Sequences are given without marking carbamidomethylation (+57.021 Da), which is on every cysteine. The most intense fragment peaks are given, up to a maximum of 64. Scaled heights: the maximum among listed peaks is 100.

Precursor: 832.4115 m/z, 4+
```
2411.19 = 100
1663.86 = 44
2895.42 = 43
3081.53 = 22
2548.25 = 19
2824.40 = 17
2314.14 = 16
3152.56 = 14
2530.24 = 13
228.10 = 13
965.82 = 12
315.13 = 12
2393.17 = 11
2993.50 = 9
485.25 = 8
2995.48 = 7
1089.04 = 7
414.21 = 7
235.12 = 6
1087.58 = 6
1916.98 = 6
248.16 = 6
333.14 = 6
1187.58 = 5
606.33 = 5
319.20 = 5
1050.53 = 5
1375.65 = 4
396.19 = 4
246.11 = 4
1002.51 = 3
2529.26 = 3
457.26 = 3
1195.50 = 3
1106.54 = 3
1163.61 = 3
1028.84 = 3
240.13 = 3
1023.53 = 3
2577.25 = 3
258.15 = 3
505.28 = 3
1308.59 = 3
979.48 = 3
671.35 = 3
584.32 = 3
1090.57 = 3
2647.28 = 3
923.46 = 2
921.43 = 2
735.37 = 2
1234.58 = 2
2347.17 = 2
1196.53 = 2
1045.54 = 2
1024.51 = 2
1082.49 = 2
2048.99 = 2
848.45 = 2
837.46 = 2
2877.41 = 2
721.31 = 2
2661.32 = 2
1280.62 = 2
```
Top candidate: SSASVAYLHPHMEAGDRPNLTLMLETWATK 99%
Modifications: none; Precursor error: -1.6 ppm; Backbone bonds with an ion: 21 of 29; Source protein: Choline oxidase (codA, A0ABY3YZV9); Order not fixed by the main ion series: G15-D16, R17-L22, T29-K30
Assignments: 2411.19 y21; 2895.42 y25; 3081.53 y27; 2548.25 y22; 2824.40 y24; 2314.14 y20; 3152.56 y28; 2530.24 y22-18; 228.10 b3-18; 965.82 y25(3+); 315.13 b4-18; 2393.17 y21-18; 485.25 internal AYLH; 1089.04 y19(2+); 235.12 internal HP; 1916.98 y17; 248.16 y2; 333.14 b4; 606.33 y5; 319.20 y3; 246.11 b3; 240.13 internal ASV-18; 1023.53 y18(2+); 258.15 internal ASV; 505.28 y4; 979.48 y8; 923.46 y16(2+); 735.37 y6; 848.45 y7; 837.46 y14(2+); 2877.41 y25-18; 2661.32 y23

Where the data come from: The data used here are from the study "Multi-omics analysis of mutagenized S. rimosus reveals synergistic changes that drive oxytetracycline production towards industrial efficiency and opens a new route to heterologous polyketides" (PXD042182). The analysed material came from Streptomyces rimosus subsp. rimosus. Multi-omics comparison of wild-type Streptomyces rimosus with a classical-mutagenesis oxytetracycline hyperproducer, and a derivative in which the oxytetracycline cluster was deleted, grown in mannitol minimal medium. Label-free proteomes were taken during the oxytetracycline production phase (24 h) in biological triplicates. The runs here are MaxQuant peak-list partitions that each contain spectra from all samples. Experimental condition: material: cells. Protease for the digest: trypsin. Mass spectrometer used: Q Exactive HF. Fragments with a clear isotope pattern were recalculated as singly charged ions.